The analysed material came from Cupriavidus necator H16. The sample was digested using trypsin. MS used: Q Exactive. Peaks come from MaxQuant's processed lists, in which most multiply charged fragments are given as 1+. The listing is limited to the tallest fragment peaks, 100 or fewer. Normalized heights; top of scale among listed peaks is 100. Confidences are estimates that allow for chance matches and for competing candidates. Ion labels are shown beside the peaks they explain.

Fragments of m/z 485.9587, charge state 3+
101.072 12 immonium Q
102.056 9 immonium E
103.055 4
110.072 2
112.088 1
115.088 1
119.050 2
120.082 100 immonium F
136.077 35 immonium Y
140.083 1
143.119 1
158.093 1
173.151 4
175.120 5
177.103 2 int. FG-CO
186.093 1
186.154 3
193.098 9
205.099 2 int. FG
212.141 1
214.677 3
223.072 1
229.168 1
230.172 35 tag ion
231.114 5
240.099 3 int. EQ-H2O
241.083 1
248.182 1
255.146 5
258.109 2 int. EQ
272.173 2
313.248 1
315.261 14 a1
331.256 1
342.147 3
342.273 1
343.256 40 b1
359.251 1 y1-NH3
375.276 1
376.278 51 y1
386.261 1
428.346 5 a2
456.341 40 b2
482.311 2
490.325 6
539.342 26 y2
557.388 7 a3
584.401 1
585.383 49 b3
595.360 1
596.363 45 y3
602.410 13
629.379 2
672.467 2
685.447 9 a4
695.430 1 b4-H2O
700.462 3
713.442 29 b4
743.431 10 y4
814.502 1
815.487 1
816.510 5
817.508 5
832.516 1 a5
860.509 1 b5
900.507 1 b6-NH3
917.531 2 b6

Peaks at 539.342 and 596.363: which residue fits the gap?
Between the peaks lies a gap of 57.021, matching glycine (G), for which the residue mass is 57.021.

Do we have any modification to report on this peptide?
Yes. What should be reported: a TMT 6/10/11-plex tag on the N-terminus and a TMT 6/10/11-plex tag on K8.

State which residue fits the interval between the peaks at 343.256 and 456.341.
Gap of 113.085 observed, consistent with residue mass 113.084 for leucine or isoleucine (L/I).

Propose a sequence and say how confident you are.
(+229.16)-LIEQFGYK(+229.16), probability 0.99

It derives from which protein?
Large ribosomal subunit protein uL5 (rplE, Q0K631), residues 17 to 24.

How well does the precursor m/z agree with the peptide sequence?
Expected m/z 485.9586; deviation +0.3 ppm.